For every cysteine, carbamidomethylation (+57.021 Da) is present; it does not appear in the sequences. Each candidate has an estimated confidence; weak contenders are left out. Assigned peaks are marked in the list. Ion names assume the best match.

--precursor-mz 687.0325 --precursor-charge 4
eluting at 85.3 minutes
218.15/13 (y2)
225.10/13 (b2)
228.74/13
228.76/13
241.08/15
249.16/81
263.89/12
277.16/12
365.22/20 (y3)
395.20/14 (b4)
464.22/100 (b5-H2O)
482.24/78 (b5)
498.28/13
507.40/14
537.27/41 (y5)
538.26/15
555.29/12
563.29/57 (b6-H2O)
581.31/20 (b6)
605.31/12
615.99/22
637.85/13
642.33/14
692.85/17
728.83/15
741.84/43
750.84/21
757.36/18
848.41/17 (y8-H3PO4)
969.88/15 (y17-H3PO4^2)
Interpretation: HSVASVQEEDDDDDEKS[Phospho]ELGDFAK
Posterior probability: 0.90
PTMs: phosphorylation on S17
Calculated monoisotopic mass: 2744.0974 Da
Mass error: +1.3 ppm
Explained intensity: 51%
Bond coverage: 7 of 23
Source protein: AO13 ankyrin (unc-44, Q17343)
Observed mass: 2744.101 Da
Order not fixed by the main ion series: H1-S2, V3-A4, Q7-L19, G20-D21, A23-K24

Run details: The sample derives from Caenorhabditis elegans. Young adult worms sonicated in PTS buffer; biotinylated proteins enriched on streptavidin agarose; reduced, alkylated, trypsin digested, detergent removed, C18 desalted. Sample details: material: whole animals, neuronal proteins labelled by TurboID; genotype: pan-neuronal pkc-1(A160E) gain of function; pan-neuronal TurboID; time: young adult; extract: streptavidin-enriched proteins, phosphopeptides. Digestion of the proteins employed trypsin. Spectra were recorded on Q Exactive HF using HCD fragmentation.